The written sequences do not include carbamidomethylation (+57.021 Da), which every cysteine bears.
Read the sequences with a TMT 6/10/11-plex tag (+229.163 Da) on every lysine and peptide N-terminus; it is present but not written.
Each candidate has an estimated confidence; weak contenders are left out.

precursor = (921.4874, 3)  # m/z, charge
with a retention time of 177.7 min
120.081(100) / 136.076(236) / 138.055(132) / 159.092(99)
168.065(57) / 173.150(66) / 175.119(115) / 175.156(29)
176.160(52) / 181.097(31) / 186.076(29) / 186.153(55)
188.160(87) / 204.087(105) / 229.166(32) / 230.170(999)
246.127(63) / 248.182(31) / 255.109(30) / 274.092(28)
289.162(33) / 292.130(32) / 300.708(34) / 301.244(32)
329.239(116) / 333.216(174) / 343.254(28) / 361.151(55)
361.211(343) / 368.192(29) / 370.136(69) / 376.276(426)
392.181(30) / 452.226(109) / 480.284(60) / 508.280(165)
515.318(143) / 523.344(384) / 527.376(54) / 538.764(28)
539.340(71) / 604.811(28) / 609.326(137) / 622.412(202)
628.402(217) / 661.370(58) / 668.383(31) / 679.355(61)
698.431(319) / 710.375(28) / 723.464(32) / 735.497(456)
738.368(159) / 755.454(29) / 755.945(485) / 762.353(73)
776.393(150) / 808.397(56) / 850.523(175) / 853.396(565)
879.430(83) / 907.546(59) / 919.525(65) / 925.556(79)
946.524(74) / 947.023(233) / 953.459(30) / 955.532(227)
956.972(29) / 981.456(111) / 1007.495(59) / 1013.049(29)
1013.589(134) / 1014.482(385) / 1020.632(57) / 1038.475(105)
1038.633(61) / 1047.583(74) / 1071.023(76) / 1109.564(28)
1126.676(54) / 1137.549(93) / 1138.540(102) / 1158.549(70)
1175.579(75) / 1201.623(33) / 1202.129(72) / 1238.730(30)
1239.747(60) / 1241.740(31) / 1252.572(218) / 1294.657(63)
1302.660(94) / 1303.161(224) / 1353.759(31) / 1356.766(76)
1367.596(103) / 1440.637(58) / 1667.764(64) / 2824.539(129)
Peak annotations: imm. F = 120.081 | imm. Y = 136.076 | tag ion = 230.170 | a1 = 333.216 | b1 = 361.211 | y1 = 376.276 | internal LYD = 392.181 | a2 = 480.284 | b2 = 508.280 | y2 = 523.344 | b3 = 609.326 | y3 = 622.412 | y9²⁺ = 698.431 | a4 = 710.375 | y4 = 735.497 | b4 = 738.368 | y10²⁺ = 755.945 | b11²⁺ = 762.353 | y5 = 850.523 | b5 = 853.396 | y14-H2O²⁺ = 946.524 | y14-NH3²⁺ = 947.023 | a6 = 953.459 | y14²⁺ = 955.532 | b14²⁺ = 956.972 | b6 = 981.456 | y15²⁺ = 1013.049 | y6 = 1013.589 | b15²⁺ = 1014.482 | b7 = 1038.475 | b16²⁺ = 1071.023 | y7 = 1126.676 | b8 = 1137.549 | y18²⁺ = 1201.623 | y18²⁺ iso1 = 1202.129 | y8 = 1239.747 | b9 = 1252.572 | b10 = 1367.596
Best match: MFTEDQGVDDRLLYDIVFK
Probability: 0.99
Modifications: only the fixed ones
Precursor mass error: +0.0 ppm
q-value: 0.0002
Taxon: Homo sapiens
Precursor neutral mass: 2761.440 Da

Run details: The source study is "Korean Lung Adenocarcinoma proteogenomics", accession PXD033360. The sample was taken from Homo sapiens. Sample details: material: lung tissue; clinical group: never-smoker lung adenocarcinoma without EGFR or ALK alteration; extract: tryptic peptides, high-pH reversed-phase fraction, global proteome; fraction: 21. Cleavage enzyme: trypsin. Acquisition: HCD on Q Exactive.